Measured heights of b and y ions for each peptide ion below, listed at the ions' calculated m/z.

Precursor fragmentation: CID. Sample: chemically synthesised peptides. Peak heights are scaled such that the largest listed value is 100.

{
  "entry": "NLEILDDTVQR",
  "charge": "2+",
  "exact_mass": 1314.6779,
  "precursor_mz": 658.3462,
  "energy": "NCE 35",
  "peaks": [[228.1343, 26, "b2"], [303.1775, 13, "y2"], [357.1768, 49, "b3"], [367.1774, 1, "y6++"], [402.2459, 12, "y3"], [423.7194, 1, "y7++"], [470.2609, 48, "b4"], [480.2614, 1, "y8++"], [503.2936, 12, "y4"], [544.7828, 9, "y9++"], [583.3450, 34, "b5"], [601.3248, 6, "y10++"], [618.3206, 23, "y5"], [698.3719, 11, "b6"], [733.3475, 81, "y6"], [813.3989, 10, "b7"], [846.4316, 100, "y7"], [914.4465, 7, "b8"], [959.5156, 61, "y8"], [1013.5150, 7, "b9"], [1088.5582, 36, "y9"], [1141.5735, 6, "b10"], [1201.6423, 1, "y10"]]
}

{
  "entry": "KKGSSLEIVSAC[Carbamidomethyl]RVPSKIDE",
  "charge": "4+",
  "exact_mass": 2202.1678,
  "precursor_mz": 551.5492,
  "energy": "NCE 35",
  "peaks": [[148.0604, 1, "y1"], [163.4324, 1, "b5+++"], [201.1271, 1, "b6+++"], [201.1290, 1, "b4++"], [244.1413, 1, "b7+++"], [257.1972, 1, "b2"], [263.0874, 1, "y2"], [281.8360, 1, "b8+++"], [296.1529, 1, "y5++"], [301.1870, 2, "b6++"], [314.2187, 1, "b3"], [315.1784, 1, "y8+++"], [344.6792, 1, "y6++"], [365.7083, 9, "b7++"], [376.1714, 1, "y3"], [392.2010, 1, "y10+++"], [394.2134, 1, "y7++"], [401.2507, 1, "b4"], [421.2117, 4, "y11+++"], [422.2504, 20, "b8++"], [454.2345, 8, "y12+++"], [471.7846, 38, "b9++"], [472.2640, 38, "y8++"], [472.9258, 10, "b13+++"], [488.2827, 2, "b5"], [491.9292, 8, "y13+++"], [504.2664, 1, "y4"], [515.3006, 12, "b10++"], [534.9434, 3, "y14+++"], [538.2995, 2, "b15+++"], [552.2793, 1, "y9++"], [567.3102, 1, "b16+++"], [572.6381, 1, "y15+++"], [587.7979, 20, "y10++"], [591.2985, 1, "y5"], [601.3668, 6, "b6"], [601.6487, 6, "y16+++"], [610.0085, 1, "b17+++"], [630.6594, 1, "y17+++"], [630.8345, 1, "b12++"], [631.3139, 100, "y11++"], [647.7032, 1, "b18+++"], [680.8481, 67, "y12++"], [686.0455, 4, "b19+++"], [688.3512, 12, "y6"], [692.3649, 2, "y19+++"], [708.8850, 1, "b13++"], [730.4094, 11, "b7"], [737.3901, 29, "y13++"], [758.4193, 2, "b14++"], [787.4196, 1, "y7"], [801.9114, 10, "y14++"], [843.4935, 6, "b8"], [850.4616, 1, "b16++"], [858.4535, 1, "y15++"], [914.5091, 1, "b17++"], [942.5618, 1, "b9"], [943.5208, 1, "y8"], [945.4855, 1, "y17++"], [971.0511, 1, "b18++"], [1028.5646, 1, "b19++"], [1029.5939, 1, "b10"], [1100.6310, 1, "b11"], [1103.5514, 1, "y9"], [1261.6205, 1, "y11"]]
}

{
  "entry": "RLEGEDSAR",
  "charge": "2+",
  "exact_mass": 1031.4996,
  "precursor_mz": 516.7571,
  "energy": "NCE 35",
  "peaks": [[175.1190, 21, "y1"], [246.1561, 3, "y2"], [270.1924, 5, "b2"], [289.1324, 1, "y5++"], [293.1532, 1, "b5++"], [333.1881, 86, "y3"], [350.6667, 1, "b6++"], [382.1645, 2, "y7++"], [399.2350, 16, "b3"], [429.7012, 2, "b8++"], [438.7065, 7, "y8++"], [448.2150, 16, "y4"], [456.2565, 5, "b4"], [577.2576, 1, "y5"], [585.2991, 15, "b5"], [634.2791, 17, "y6"], [700.3260, 100, "b6"], [763.3217, 7, "y7"], [787.3581, 6, "b7"], [858.3952, 19, "b8"], [876.4058, 14, "y8"]]
}

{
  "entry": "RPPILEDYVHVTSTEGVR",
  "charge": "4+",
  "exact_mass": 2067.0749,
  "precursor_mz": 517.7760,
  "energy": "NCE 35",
  "peaks": [[166.1080, 1, "y3++"], [175.1190, 1, "y1"], [176.1106, 2, "b3++"], [230.6293, 1, "y4++"], [232.6526, 2, "b4++"], [254.1611, 8, "b2"], [274.1874, 2, "y2"], [281.1532, 5, "y5++"], [289.1947, 17, "b5++"], [324.6692, 2, "y6++"], [329.1736, 1, "y9+++"], [331.2088, 27, "y3"], [351.2139, 1, "b3"], [353.7159, 43, "b6++"], [362.1964, 1, "y10+++"], [375.1931, 1, "y7++"], [407.5523, 1, "b10+++"], [411.2294, 9, "b7++"], [440.5751, 1, "b11+++"], [460.2514, 14, "y4"], [464.2980, 55, "b4"], [492.7611, 20, "b8++"], [493.2567, 15, "y9++"], [497.9073, 36, "y13+++"], [503.2683, 1, "b13+++"], [536.9509, 5, "b14+++"], [542.7909, 29, "y10++"], [561.2991, 5, "y5"], [573.2967, 1, "y15+++"], [577.3820, 22, "b5"], [579.9651, 16, "b15+++"], [605.6476, 6, "y16+++"], [610.8248, 2, "b10++"], [624.3226, 23, "y11++"], [637.9985, 1, "y17+++"], [648.3311, 8, "y6"], [660.3589, 5, "b11++"], [681.8361, 78, "y12++"], [706.4246, 4, "b6"], [746.3574, 100, "y13++"], [749.3788, 2, "y7"], [754.3988, 12, "b13++"], [802.8994, 25, "y14++"], [804.9227, 8, "b14++"], [821.4516, 2, "b7"], [848.4472, 1, "y8"], [859.4414, 1, "y15++"], [984.5149, 1, "b8"], [985.5061, 1, "y9"], [1083.5834, 1, "b9"], [1084.5746, 1, "y10"]]
}

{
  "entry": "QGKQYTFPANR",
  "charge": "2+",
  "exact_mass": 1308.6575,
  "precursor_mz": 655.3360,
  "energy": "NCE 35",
  "peaks": [[186.0873, 1, "b2"], [289.1619, 3, "y2"], [314.1823, 5, "b3"], [353.1876, 3, "y6++"], [353.6796, 3, "b6++"], [360.1990, 4, "y3"], [442.2408, 4, "b4"], [457.2518, 100, "y4"], [511.2587, 2, "b9++"], [562.7960, 68, "y9++"], [568.2802, 2, "b10++"], [591.3067, 16, "y10++"], [604.3202, 43, "y5"], [605.3042, 22, "b5"], [705.3679, 52, "y6"], [706.3519, 25, "b6"], [853.4203, 15, "b7"], [868.4312, 57, "y7"], [950.4730, 2, "b8"], [996.4897, 48, "y8"], [1021.5101, 1, "b9"], [1124.5847, 3, "y9"], [1135.5531, 5, "b10"], [1181.6062, 3, "y10"]]
}

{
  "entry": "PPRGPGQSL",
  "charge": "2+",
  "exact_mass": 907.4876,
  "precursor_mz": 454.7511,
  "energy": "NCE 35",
  "peaks": [[132.1019, 3, "y1"], [195.1128, 2, "b2"], [204.6213, 1, "b4++"], [219.1339, 33, "y2"], [253.1477, 1, "b5++"], [281.6584, 4, "b6++"], [345.6877, 63, "b7++"], [347.1925, 1, "y3"], [351.2139, 12, "b3"], [389.2037, 100, "b8++"], [404.2140, 1, "y4"], [406.2247, 89, "y8++"], [408.2354, 10, "b4"], [501.2667, 8, "y5"], [505.2881, 2, "b5"], [558.2882, 12, "y6"], [562.3096, 11, "b6"], [690.3682, 51, "b7"], [714.3893, 14, "y7"], [777.4002, 5, "b8"], [811.4421, 92, "y8"]]
}

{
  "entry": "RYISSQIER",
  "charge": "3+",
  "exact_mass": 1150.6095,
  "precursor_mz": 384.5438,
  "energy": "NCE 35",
  "peaks": [[175.1190, 6, "y1"], [209.1264, 12, "y3++"], [217.1315, 1, "b3++"], [260.6476, 5, "b4++"], [273.1557, 19, "y4++"], [304.1616, 49, "y2"], [304.1635, 49, "b5++"], [316.6718, 23, "y5++"], [320.1717, 3, "b2"], [360.1878, 26, "y6++"], [368.1928, 21, "b6++"], [417.2456, 100, "y3"], [424.7349, 33, "b7++"], [433.2558, 19, "b3"], [489.2562, 4, "b8++"], [498.2614, 1, "y8++"], [520.2878, 28, "b4"], [545.3042, 17, "y4"], [607.3198, 15, "b5"], [632.3362, 4, "y5"], [719.3682, 1, "y6"], [735.3784, 18, "b6"], [848.4625, 1, "b7"], [977.5051, 1, "b8"]]
}

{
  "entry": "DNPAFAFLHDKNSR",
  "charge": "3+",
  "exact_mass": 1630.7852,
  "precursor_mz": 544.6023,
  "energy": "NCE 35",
  "peaks": [[175.1190, 1, "y1"], [188.6006, 1, "y3++"], [230.0771, 7, "b2"], [252.6481, 1, "y4++"], [262.1510, 1, "y2"], [310.1616, 2, "y5++"], [327.1299, 1, "b3"], [376.1939, 1, "y3"], [378.6910, 2, "y6++"], [398.1670, 3, "b4"], [435.2330, 3, "y7++"], [504.2889, 2, "y4"], [508.7672, 7, "y8++"], [544.2858, 1, "y9++"], [564.7591, 1, "b10++"], [616.2725, 1, "b6"], [617.8200, 22, "y10++"], [619.3158, 3, "y5"], [653.3386, 10, "y11++"], [685.8280, 1, "b12++"], [701.8649, 100, "y12++"], [729.3441, 1, "b13++"], [756.3748, 1, "y6"], [758.8864, 1, "y13++"], [763.3409, 1, "b7"], [869.4588, 1, "y7"], [876.4250, 1, "b8"], [1013.4839, 1, "b9"], [1016.5272, 1, "y8"], [1087.5643, 1, "y9"], [1128.5109, 1, "b10"]]
}

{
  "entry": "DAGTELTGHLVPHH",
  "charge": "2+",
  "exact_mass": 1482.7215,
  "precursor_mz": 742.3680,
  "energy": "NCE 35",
  "peaks": [[244.0928, 1, "b3"], [293.1357, 4, "y2"], [345.1405, 2, "b4"], [390.1884, 51, "y3"], [449.2381, 1, "y8++"], [474.1831, 4, "b5"], [489.2568, 11, "y4"], [498.2433, 2, "b10++"], [505.7802, 2, "y9++"], [570.3015, 5, "y10++"], [587.2672, 5, "b6"], [596.3038, 3, "b12++"], [602.3409, 8, "y5"], [620.8253, 4, "y11++"], [649.3360, 13, "y12++"], [664.8333, 14, "b13++"], [684.8546, 13, "y13++"], [739.3998, 1, "y6"], [745.3363, 1, "b8"], [796.4213, 14, "y7"], [882.3952, 9, "b9"], [897.4689, 17, "y8"], [995.4792, 25, "b10"], [1010.5530, 9, "y9"], [1094.5476, 100, "b11"], [1139.5956, 3, "y10"], [1191.6005, 2, "b12"], [1240.6433, 1, "y11"], [1297.6648, 1, "y12"], [1328.6593, 19, "b13"]]
}

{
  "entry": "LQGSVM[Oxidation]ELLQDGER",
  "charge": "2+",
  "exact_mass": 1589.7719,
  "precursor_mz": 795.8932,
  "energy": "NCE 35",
  "peaks": [[242.1499, 8, "b2"], [299.1714, 4, "b3"], [304.1616, 2, "y2"], [361.1830, 36, "y3"], [386.2034, 3, "b4"], [476.2100, 43, "y4"], [480.2433, 1, "y8++"], [485.2718, 6, "b5"], [553.7610, 3, "y9++"], [603.2952, 3, "y10++"], [604.2686, 75, "y5"], [632.3073, 6, "b6"], [646.8112, 1, "y11++"], [675.3219, 20, "y12++"], [717.3526, 81, "y6"], [739.3512, 25, "y13++"], [761.3498, 13, "b7"], [830.4366, 39, "y7"], [874.4339, 20, "b8"], [959.4792, 37, "y8"], [987.5179, 24, "b9"], [1106.5146, 67, "y9"], [1115.5765, 22, "b10"], [1205.5830, 22, "y10"], [1230.6035, 26, "b11"], [1287.6249, 2, "b12"], [1292.6151, 12, "y11"], [1349.6366, 100, "y12"], [1416.6675, 10, "b13"]]
}

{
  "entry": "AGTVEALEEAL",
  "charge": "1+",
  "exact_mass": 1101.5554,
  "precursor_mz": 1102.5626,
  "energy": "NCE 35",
  "peaks": [[458.2245, 2, "b5"], [461.2242, 1, "y4"], [529.2617, 4, "b6"], [574.3083, 1, "y5"], [642.3457, 11, "b7"], [645.3454, 2, "y6"], [771.3883, 18, "b8"], [774.3880, 3, "y7"], [873.4564, 1, "y8"], [900.4309, 42, "b9"], [971.4680, 100, "b10"], [974.5041, 1, "y9"], [1031.5255, 1, "y10"]]
}

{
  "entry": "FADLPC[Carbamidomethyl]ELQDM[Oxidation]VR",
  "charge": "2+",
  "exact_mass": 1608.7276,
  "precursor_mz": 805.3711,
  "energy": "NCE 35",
  "peaks": [[274.1874, 1, "y2"], [334.1397, 25, "b3"], [389.1998, 1, "y6++"], [421.2228, 3, "y3"], [447.2238, 9, "b4"], [533.7365, 1, "y8++"], [536.2497, 9, "y4"], [544.2766, 1, "b5"], [582.2628, 66, "y9++"], [638.8049, 16, "y10++"], [664.3083, 12, "y5"], [696.3183, 3, "y11++"], [704.3073, 1, "b6"], [731.8369, 1, "y12++"], [777.3923, 9, "y6"], [833.3498, 2, "b7"], [906.4349, 6, "y7"], [946.4339, 5, "b8"], [1066.4656, 6, "y8"], [1074.4924, 4, "b9"], [1163.5183, 100, "y9"], [1189.5194, 2, "b10"], [1276.6024, 3, "y10"], [1336.5548, 1, "b11"], [1391.6294, 1, "y11"], [1435.6232, 3, "b12"], [1462.6665, 1, "y12"]]
}

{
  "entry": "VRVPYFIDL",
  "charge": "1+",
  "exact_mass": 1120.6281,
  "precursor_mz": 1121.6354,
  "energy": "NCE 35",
  "peaks": [[355.2452, 1, "b3"], [360.2129, 1, "y3"], [452.2980, 1, "b4"], [507.2813, 1, "y4"], [615.3613, 1, "b5"], [762.4297, 2, "b6"], [767.3974, 4, "y6"], [866.4658, 2, "y7"], [875.5138, 5, "b7"], [990.5407, 100, "b8"], [1022.5670, 1, "y8"]]
}

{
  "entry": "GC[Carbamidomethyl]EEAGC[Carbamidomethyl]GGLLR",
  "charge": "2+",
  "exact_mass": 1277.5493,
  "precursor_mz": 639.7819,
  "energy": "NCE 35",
  "peaks": [[218.0594, 9, "b2"], [288.2030, 13, "y2"], [338.1840, 5, "y6++"], [347.1020, 13, "b3"], [401.2871, 13, "y3"], [402.2133, 6, "y8++"], [458.3085, 32, "y4"], [466.7346, 29, "y9++"], [476.1446, 22, "b4"], [515.3300, 42, "y5"], [531.2559, 58, "y10++"], [547.1817, 32, "b5"], [604.2031, 27, "b6"], [611.2712, 77, "y11++"], [675.3607, 19, "y6"], [732.3821, 100, "y7"], [764.2338, 19, "b7"], [803.4193, 65, "y8"], [821.2552, 7, "b8"], [878.2767, 6, "b9"], [932.4619, 55, "y9"], [991.3608, 12, "b10"], [1061.5044, 37, "y10"], [1104.4448, 24, "b11"]]
}